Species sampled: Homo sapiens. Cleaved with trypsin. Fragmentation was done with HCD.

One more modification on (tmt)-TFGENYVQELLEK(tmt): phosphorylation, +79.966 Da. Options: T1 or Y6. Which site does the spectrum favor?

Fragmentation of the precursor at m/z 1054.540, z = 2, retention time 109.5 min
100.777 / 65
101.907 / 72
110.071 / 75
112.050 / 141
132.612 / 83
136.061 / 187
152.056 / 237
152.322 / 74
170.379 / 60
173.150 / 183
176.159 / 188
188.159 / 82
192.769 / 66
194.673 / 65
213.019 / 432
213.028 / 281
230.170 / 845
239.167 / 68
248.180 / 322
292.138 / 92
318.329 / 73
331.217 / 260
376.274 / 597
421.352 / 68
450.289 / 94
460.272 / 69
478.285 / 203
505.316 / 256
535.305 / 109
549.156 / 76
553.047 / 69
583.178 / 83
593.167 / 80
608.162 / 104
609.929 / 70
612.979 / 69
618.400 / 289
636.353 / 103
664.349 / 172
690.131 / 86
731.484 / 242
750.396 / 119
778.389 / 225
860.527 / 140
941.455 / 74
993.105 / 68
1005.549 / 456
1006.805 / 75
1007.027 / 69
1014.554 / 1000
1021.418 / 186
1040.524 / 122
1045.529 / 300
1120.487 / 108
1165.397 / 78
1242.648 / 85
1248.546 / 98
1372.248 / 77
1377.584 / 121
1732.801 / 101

Y6 accounts for b1 at 331.217, b2 at 478.285 and b5 at 778.389, which T1 cannot do. (tmt)-TFGENY(ph)VQELLEK(tmt), modified at Y6.

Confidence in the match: 99%
Labelled peaks:
| m/z | ion |
|---|---|
| 376.274 | y1 |
| 505.316 | y2 |
| 618.400 | y3 |
| 731.484 | y4 |
| 860.527 | y5 |
| 331.217 | b1 |
| 478.285 | b2 |
| 535.305 | b3 |
| 664.349 | b4 |
| 778.389 | b5 |
| 1021.418 | b6 |
| 1120.487 | b7 |
| 1248.546 | b8 |
| 1377.584 | b9 |
| 1732.801 | b12 |
| 460.272 | b2-H2O |
| 450.289 | a2 |
| 636.353 | a4 |
| 750.396 | a5 |
| 1005.549 | p-H3PO4++ |
| 1045.529 | p-H2O++ |
| 230.170 | cleaved tag |